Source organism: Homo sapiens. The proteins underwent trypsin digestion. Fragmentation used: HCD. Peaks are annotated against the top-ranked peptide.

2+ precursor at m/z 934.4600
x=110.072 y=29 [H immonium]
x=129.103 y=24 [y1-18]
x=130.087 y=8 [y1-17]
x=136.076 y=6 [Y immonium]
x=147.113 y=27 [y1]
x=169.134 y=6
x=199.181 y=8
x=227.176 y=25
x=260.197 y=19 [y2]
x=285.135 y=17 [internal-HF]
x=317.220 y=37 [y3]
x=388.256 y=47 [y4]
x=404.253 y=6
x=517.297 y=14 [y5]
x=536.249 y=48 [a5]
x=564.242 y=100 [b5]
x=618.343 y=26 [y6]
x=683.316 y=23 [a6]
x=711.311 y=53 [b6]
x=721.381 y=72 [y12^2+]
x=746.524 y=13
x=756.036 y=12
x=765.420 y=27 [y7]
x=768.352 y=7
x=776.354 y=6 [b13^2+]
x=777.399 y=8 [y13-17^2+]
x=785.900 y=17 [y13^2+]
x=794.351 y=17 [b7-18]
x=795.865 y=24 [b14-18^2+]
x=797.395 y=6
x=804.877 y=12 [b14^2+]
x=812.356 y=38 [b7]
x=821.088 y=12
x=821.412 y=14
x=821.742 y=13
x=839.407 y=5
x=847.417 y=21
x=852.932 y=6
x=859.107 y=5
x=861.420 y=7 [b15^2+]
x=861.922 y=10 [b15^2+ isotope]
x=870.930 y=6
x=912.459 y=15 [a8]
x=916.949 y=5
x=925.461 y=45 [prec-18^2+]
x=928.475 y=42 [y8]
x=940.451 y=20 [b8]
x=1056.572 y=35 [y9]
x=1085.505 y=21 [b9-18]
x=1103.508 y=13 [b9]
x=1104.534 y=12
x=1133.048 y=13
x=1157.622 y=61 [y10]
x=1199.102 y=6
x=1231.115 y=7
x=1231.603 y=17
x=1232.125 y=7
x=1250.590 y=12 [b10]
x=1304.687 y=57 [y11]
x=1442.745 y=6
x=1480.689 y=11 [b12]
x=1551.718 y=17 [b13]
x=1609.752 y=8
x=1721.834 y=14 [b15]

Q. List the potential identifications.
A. [-17.0265]-QSVEHFTKYFTEAGLK
Confidence: strong

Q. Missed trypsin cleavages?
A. Missed sites: 1, after K8.

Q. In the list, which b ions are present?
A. b5, b6, b7, b8, b9, b10, b12, b13, b14 and b15.